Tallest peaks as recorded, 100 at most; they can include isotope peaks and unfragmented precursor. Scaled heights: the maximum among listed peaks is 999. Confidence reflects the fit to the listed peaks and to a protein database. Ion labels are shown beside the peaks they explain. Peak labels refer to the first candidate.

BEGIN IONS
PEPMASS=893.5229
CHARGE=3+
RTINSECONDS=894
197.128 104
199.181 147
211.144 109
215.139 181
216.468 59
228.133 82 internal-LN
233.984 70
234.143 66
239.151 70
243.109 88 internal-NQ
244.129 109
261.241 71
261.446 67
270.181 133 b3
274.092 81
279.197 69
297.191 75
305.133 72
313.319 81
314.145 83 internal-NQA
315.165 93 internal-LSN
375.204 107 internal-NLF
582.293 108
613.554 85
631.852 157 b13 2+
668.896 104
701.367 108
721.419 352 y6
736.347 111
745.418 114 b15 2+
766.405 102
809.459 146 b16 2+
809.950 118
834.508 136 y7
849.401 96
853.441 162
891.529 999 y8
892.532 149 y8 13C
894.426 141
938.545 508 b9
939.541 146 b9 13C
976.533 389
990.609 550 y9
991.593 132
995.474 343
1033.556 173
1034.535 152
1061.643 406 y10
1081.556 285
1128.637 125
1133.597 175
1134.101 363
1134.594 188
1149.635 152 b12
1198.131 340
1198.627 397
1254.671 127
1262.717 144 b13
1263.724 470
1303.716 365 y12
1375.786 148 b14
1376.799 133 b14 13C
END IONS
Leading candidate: GIVLDLRGNPGGLLNQAVGLSNLFIK, probability 90%
Chemical formula: C121H204N34O34
Calculated mass: 2677.5279 Da
Matched intensity: 45%
Cleavages seen: 11 of 25
Order not fixed by the main ion series: G1-V3, L4-N9, P10-G12, S21-K26

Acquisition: Recorded for this sample: organism: Helicobacter pylori. Protein digestion was performed with trypsin.